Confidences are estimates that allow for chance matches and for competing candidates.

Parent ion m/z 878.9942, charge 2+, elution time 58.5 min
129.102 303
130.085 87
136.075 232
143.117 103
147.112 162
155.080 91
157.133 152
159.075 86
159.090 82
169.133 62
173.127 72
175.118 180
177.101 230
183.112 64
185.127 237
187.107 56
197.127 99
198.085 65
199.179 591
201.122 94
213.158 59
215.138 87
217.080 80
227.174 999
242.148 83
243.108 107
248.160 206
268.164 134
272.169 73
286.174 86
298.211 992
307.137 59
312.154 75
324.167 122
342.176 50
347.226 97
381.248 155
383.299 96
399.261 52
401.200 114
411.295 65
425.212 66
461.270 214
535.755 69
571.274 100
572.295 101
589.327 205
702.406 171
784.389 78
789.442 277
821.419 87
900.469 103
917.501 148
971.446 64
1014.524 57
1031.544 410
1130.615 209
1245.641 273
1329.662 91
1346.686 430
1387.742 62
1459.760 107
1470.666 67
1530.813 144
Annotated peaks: 227.174 -> b2, 298.211 -> b3, 199.179 -> a2, 1346.686 -> y12, 1031.544 -> y9, 129.102 -> y1-H2O, 789.442 -> y7, 1245.641 -> y11, 185.127 -> int LA, 461.270 -> y4, 1130.615 -> y10, 248.160 -> y2, 589.327 -> y5, 702.406 -> y6, 147.112 -> y1, 157.133 -> int LA-CO, 917.501 -> y8, 1530.813 -> y14, 268.164 -> int ALT-H2O, 401.200 -> int ALTD, 243.108 -> int NQ, 1459.760 -> y13, 900.469 -> y8-NH3, 572.295 -> y5-NH3, 197.127 -> int LT-H2O, 347.226 -> y3, 383.299 -> a4, 201.122 -> int SL, 1329.662 -> y12-NH3, 130.085 -> y1-NH3, 215.138 -> int LT, 286.174 -> int ALT, 242.148 -> int LQ, 217.080 -> int TD, 173.127 -> int SL-CO, 411.295 -> b4, 183.112 -> int SL-H2O, 1014.524 -> y9-NH3, 399.261 -> int LALT, 342.176 -> int VNQ
Best match: ILALTDVNQSLQNVTK - 0.99
Modified residues: none | Formula: C76H133N21O26 | Intensity explained: 78% | Bonds covered: 14 of 15 | Source protein: Uncharacterized protein (PTTT1_LOCUS34328, A0A8J9X4E2) | Location: 139-154 | Taxon: Phaeodactylum tricornutum | Neutral mass: 1755.974 Da | Stretches of unproven order: none

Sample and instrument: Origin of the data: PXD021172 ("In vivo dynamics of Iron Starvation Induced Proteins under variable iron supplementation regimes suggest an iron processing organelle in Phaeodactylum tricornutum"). organism=Phaeodactylum tricornutum. Conditions of this sample: material: cells. Cleaved with trypsin. The instrument was Q Exactive Plus.